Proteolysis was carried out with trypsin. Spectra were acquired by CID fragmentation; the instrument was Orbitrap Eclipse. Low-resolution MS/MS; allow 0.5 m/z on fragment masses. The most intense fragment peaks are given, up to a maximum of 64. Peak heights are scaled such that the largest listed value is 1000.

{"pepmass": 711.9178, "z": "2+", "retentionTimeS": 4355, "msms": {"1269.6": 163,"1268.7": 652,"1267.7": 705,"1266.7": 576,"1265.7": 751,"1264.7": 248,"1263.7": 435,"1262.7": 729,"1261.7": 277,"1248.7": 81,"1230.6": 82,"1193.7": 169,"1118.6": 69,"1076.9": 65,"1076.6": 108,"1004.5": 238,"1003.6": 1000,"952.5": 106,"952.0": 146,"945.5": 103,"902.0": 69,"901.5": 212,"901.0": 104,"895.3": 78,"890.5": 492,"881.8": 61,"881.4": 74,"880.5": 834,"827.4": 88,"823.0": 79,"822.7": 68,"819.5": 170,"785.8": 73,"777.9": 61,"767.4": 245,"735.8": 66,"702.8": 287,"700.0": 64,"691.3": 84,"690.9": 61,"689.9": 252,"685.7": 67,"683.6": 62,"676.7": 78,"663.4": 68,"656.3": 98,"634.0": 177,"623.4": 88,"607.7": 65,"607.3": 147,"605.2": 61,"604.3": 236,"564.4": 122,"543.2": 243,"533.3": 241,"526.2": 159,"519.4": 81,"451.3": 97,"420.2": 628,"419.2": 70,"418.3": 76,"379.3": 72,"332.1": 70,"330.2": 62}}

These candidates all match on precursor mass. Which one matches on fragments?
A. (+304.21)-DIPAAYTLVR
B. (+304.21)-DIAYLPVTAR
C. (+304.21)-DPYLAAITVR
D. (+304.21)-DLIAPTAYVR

B: (+304.21)-DIAYLPVTAR. b and y ions with a match: 5 for A, 12 for B, 3 for C and 6 for D.

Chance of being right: 0.99
Annotation:
mz,ion
330.2,y3-NH3+
420.2,b1+
526.2,y5-NH3+
533.3,b2+
543.2,y5+
604.3,b3+
605.2,b3+ isotope
656.3,y6+
702.8,p-H2O++
767.4,b4+
819.5,y7+
880.5,b5+
881.4,b5+ isotope
890.5,y8+
1003.6,y9+
1004.5,y9+ isotope
1076.6,b7+
1230.6,b9-H2O+
1248.7,b9+